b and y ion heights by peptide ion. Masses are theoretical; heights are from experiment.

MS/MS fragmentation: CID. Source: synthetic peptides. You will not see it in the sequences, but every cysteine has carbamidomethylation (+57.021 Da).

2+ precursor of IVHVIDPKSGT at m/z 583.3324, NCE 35
[350.219,0.23] (b3); [392.214,0.01] (y4)
[449.287,0.24] (b4); [451.777,0.02] (b8 2+)
[477.256,0.53] (y9 2+); [489.267,1.00] (y5)
[495.293,0.05] (b9 2+); [523.803,0.09] (b10 2+)
[526.790,0.07] (y10 2+); [562.371,0.15] (b5)
[604.294,0.06] (y6); [677.398,0.78] (b6)
[717.378,0.28] (y7); [774.451,0.02] (b7)
[816.446,0.16] (y8); [902.546,0.04] (b8)
[953.505,0.04] (y9); [1046.599,0.01] (b10)

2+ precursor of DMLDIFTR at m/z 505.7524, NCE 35
[175.119,0.02] (y1); [247.075,0.47] (b2)
[276.167,0.09] (y2); [360.159,0.23] (b3)
[382.719,0.05] (y6 2+); [423.235,0.49] (y3)
[448.239,0.02] (y7 2+); [475.186,0.21] (b4)
[536.319,0.25] (y4); [588.270,0.28] (b5)
[651.346,0.79] (y5); [735.338,0.08] (b6)
[764.430,1.00] (y6); [836.386,0.05] (b7)

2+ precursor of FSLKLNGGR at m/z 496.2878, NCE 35
[175.119,0.02] (y1); [232.140,0.02] (y2)
[235.108,0.07] (b2); [258.648,0.01] (y5 2+)
[289.162,0.08] (y3); [322.696,0.17] (y6 2+)
[348.192,0.02] (b3); [379.238,0.36] (y7 2+)
[380.721,0.02] (b7 2+); [403.205,0.41] (y4)
[409.232,0.02] (b8 2+); [422.754,0.41] (y8 2+)
[476.287,0.14] (b4); [516.289,1.00] (y5)
[589.371,0.14] (b5); [644.384,0.42] (y6)
[703.414,0.04] (b6); [757.468,0.15] (y7)
[817.457,0.02] (b8); [844.500,0.06] (y8)

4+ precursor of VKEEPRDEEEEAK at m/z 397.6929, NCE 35
[147.113,0.04] (y1); [218.150,0.24] (y2)
[238.621,0.04] (y4 2+); [243.632,0.04] (b4 2+)
[285.484,0.04] (b7 3+); [328.498,0.02] (b8 3+)
[347.193,0.39] (y3); [357.213,0.04] (b3)
[368.172,0.07] (y9 3+); [370.208,0.07] (b6 2+)
[371.512,0.70] (b9 3+); [414.526,0.33] (b10 3+)
[427.722,0.07] (b7 2+); [457.541,0.09] (b11 3+)
[476.235,0.43] (y4); [486.256,0.04] (b4)
[492.243,0.35] (b8 2+); [496.899,0.07] (y12 3+)
[551.754,0.04] (y9 2+); [556.765,1.00] (b9 2+)
[621.286,0.26] (b10 2+)

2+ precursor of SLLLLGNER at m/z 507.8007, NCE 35
[201.123,0.10] (b2); [304.162,0.01] (y2)
[314.207,0.24] (b3); [407.743,0.20] (y7 2+)
[418.204,0.08] (y3); [427.292,0.34] (b4)
[475.226,1.00] (y4); [540.376,0.59] (b5)
[588.310,0.49] (y5); [597.397,0.06] (b6)
[701.394,0.24] (y6); [814.478,0.18] (y7)
[840.483,0.02] (b8)

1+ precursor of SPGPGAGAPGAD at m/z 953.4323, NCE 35
[359.156,0.22] (y4); [430.193,0.03] (y5)
[467.225,0.04] (b6); [524.246,0.06] (b7)
[558.252,0.01] (y7); [595.283,0.54] (b8)
[692.336,0.02] (b9); [712.326,0.20] (y9)
[749.358,0.03] (b10); [769.348,1.00] (y10)
[820.395,0.22] (b11); [866.400,0.05] (y11)

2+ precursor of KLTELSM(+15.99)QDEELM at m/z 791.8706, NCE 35
[242.186,0.02] (b2); [263.142,0.11] (y2)
[343.234,0.04] (b3); [392.185,0.05] (y3)
[410.218,0.02] (b7 2+); [472.277,0.09] (b4)
[474.247,0.04] (b8 2+); [521.228,0.02] (y4)
[531.760,0.04] (b9 2+); [585.361,0.35] (b5)
[596.282,0.12] (b10 2+); [636.255,0.09] (y5)
[660.803,0.65] (b11 2+); [672.393,0.16] (b6)
[717.345,1.00] (b12 2+); [764.313,0.40] (y6)
[819.428,0.14] (b7); [911.349,0.11] (y7)
[947.487,0.11] (b8); [998.381,0.26] (y8)
[1062.514,0.12] (b9); [1111.465,0.09] (y9)
[1191.556,0.12] (b10); [1240.507,0.05] (y10)
[1320.599,0.42] (b11); [1341.555,0.04] (y11)
[1433.683,0.07] (b12)

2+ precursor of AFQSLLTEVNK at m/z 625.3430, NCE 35
[219.113,0.04] (b2); [261.156,0.13] (y2)
[347.171,0.10] (b3); [360.224,0.13] (y3)
[434.203,0.07] (b4); [489.267,0.34] (y4)
[516.290,0.42] (y9 2+); [547.287,0.44] (b5)
[589.824,0.10] (y10 2+); [590.314,0.63] (y5)
[660.372,0.35] (b6); [703.398,1.00] (y6)
[761.419,0.23] (b7); [816.483,0.15] (y7)
[890.462,0.13] (b8); [903.515,0.38] (y8)
[989.530,0.23] (b9); [1031.573,0.11] (y9)
[1103.573,0.15] (b10)

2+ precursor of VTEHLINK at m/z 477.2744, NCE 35
[147.113,0.10] (y1); [201.123,0.20] (b2)
[244.166,0.07] (y4 2+); [261.156,0.50] (y2)
[312.695,0.19] (y5 2+); [347.200,0.01] (b6 2+)
[374.240,0.24] (y3); [377.216,0.31] (y6 2+)
[404.222,0.08] (b7 2+); [427.740,1.00] (y7 2+)
[487.324,0.22] (y4); [580.309,0.32] (b5)
[624.383,0.44] (y5); [693.393,0.68] (b6)
[753.425,0.61] (y6); [807.436,0.46] (b7)
[854.473,0.16] (y7)

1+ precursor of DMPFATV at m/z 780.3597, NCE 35
[491.196,0.05] (b4); [534.292,1.00] (y5)
[562.233,0.53] (b5); [663.281,0.62] (b6)
[665.333,0.01] (y6)

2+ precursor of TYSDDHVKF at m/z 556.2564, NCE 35
[166.086,0.03] (y1); [265.118,0.27] (b2)
[265.658,0.02] (y4 2+); [294.181,0.15] (y2)
[352.150,0.04] (b3); [393.250,0.07] (y3)
[424.201,0.13] (y7 2+); [467.177,0.07] (b4)
[473.717,0.24] (b8 2+); [505.733,0.13] (y8 2+)
[530.309,0.09] (y4); [582.204,0.02] (b5)
[645.336,0.16] (y5); [719.263,0.06] (b6)
[760.362,0.08] (y6); [818.332,0.21] (b7)
[847.394,1.00] (y7); [946.427,0.07] (b8)
[1010.458,0.01] (y8)

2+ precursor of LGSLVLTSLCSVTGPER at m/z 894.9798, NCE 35
[258.145,0.03] (b3); [304.162,0.03] (y2)
[371.229,0.03] (b4); [401.214,0.10] (y3)
[453.211,0.03] (y8 2+); [458.236,0.32] (y4)
[470.297,0.22] (b5); [509.753,0.03] (y9 2+)
[553.269,0.15] (y10 2+); [559.283,0.54] (y5)
[583.381,0.13] (b6); [603.793,0.06] (y11 2+)
[658.352,0.28] (y6); [660.335,0.08] (y12 2+)
[684.429,0.16] (b7); [709.869,0.09] (y13 2+)
[745.384,0.42] (y7); [766.411,0.16] (y14 2+)
[771.461,0.55] (b8); [809.927,0.23] (y15 2+)
[838.438,0.19] (y16 2+); [884.545,0.19] (b9)
[905.415,0.67] (y8); [1018.499,1.00] (y9)
[1044.576,0.15] (b10); [1105.531,0.89] (y10)
[1131.608,0.11] (b11); [1206.578,0.90] (y11)
[1230.676,0.14] (b12); [1319.662,0.92] (y12)
[1331.724,0.19] (b13); [1388.745,0.06] (b14)
[1418.731,0.15] (y13); [1614.841,0.09] (b16)

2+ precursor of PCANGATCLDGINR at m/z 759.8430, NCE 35
[258.091,0.22] (b2); [289.162,0.14] (y2)
[329.128,0.14] (b3); [402.246,0.05] (y3)
[424.208,0.08] (y7 2+); [443.171,0.16] (b4)
[459.267,1.00] (y4); [474.732,0.03] (y8 2+)
[500.192,0.08] (b5); [510.251,0.03] (y9 2+)
[538.761,0.05] (y10 2+); [571.229,0.22] (b6)
[574.294,0.36] (y5); [595.783,0.08] (y11 2+)
[631.301,0.09] (y12 2+); [672.277,0.16] (b7)
[687.378,0.39] (y6); [711.317,0.20] (y13 2+)
[832.308,0.08] (b8); [847.409,0.45] (y7)
[945.392,0.06] (b9); [948.457,0.94] (y8)
[1019.494,0.27] (y9); [1060.419,0.69] (b10)
[1076.515,0.66] (y10); [1117.440,0.06] (b11)
[1190.558,0.44] (y11); [1230.524,0.09] (b12)
[1261.595,0.69] (y12); [1344.567,0.08] (b13)
[1421.626,0.06] (y13)